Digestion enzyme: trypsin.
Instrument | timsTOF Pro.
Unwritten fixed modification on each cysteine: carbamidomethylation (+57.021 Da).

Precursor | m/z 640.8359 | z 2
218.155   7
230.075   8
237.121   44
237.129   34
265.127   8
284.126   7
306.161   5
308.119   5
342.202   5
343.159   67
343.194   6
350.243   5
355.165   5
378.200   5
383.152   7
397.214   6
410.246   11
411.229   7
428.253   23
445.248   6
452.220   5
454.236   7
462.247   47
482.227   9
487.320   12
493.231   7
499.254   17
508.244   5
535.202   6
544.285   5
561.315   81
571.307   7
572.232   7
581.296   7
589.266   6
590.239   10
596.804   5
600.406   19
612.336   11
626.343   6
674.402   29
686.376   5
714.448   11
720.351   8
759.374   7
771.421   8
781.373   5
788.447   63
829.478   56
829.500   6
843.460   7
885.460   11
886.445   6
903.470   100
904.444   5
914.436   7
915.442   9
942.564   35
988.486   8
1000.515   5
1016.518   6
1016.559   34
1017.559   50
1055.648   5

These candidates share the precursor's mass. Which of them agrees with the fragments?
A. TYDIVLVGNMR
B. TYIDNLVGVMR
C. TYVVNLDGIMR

B (TYIDNLVGVMR).

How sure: 99%
Peak annotations:
mz,ion
306.161,y2
462.247,y4
561.315,y5
674.402,y6
788.447,y7
903.470,y8
1016.559,y9
378.200,b3
493.231,b4
720.351,b6
544.285,y5-NH3
771.421,y7-NH3
885.460,y8-H2O
886.445,y8-NH3
581.296,y10-H2O++
589.266,b5-H2O
590.239,b5-NH3
237.121,a2
230.075,int(DN)
343.159,int(IDN)